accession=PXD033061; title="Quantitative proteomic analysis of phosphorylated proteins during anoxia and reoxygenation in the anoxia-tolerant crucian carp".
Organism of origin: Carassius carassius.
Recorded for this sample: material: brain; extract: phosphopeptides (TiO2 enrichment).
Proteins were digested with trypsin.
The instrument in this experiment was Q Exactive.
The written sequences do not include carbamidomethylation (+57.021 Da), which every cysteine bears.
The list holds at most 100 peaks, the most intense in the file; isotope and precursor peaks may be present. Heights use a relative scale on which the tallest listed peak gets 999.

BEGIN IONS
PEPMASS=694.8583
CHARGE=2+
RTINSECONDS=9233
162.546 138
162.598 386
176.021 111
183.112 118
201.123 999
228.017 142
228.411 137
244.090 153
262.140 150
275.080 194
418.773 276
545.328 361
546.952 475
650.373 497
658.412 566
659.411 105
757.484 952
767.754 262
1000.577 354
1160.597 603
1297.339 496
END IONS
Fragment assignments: 201.123 -> a_2 | 244.090 -> int NE | 262.140 -> y_2 | 275.080 -> int CN | 545.328 -> y_5 | 658.412 -> y_6 | 659.411 -> y_6 isotope | 757.484 -> y_7 | 1000.577 -> y_9 | 1160.597 -> y_10
Best candidate: DICNEVLGLLDK
Confidence in the match: 0.99
Modifications: only the fixed ones | Formula: C59H101N15O21S | Calculated mass: 1387.7017 Da | Error: +0.2 ppm | Matched intensity: 59% | Precursor neutral mass: 1387.702 Da | Order taken from the database: D1-I2, N4-E5, G8-L10, D11-K12